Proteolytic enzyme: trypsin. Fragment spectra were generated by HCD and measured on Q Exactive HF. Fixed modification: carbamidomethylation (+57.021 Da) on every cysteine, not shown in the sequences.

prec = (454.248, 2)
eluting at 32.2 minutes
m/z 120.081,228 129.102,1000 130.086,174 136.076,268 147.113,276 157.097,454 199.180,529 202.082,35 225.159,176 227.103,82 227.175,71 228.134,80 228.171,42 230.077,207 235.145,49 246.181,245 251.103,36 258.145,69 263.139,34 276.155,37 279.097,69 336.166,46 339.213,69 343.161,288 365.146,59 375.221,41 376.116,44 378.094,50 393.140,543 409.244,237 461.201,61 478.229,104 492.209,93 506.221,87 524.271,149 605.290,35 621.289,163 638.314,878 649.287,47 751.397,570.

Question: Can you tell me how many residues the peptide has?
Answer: 7 residues long.

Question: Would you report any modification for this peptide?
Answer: Yes. What should be reported: carbamylation on the N-terminus.

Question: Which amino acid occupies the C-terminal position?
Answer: Lysine (K)

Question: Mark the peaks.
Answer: 147.113 y1 +K, 246.181 y2 +V, 409.244 y3 +Y, 524.271 y4 +D, 638.314 y5 +N, 751.397 y6 +I, 157.097 b1 +[Carbamyl]-L, 130.086 y1-NH3, 228.171 y2-H2O, 621.289 y5-NH3, 129.102 a1, 202.082 internal-ND-CO, 228.134 internal-IN, 230.077 internal-ND, 235.145 internal-YV-CO, 251.103 internal-DY-CO, 263.139 internal-YV, 279.097 internal-DY, 343.161 internal-IND, 393.140 internal-NDY, 492.209 internal-NDYV, 506.221 internal-INDY, 136.076 Imm-Y

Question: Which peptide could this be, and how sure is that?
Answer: [Carbamyl]-LINDYVK
Certainty: 0.90

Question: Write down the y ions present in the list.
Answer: y1, y2, y3, y4, y5 and y6.

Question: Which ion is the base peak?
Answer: m/z 129.102 is identified as a1, representing the first residue (L), charge 1+, minus CO.

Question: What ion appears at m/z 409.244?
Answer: The signal at m/z 409.244 is annotated y3: the last 3 residues (YVK), charge 1+.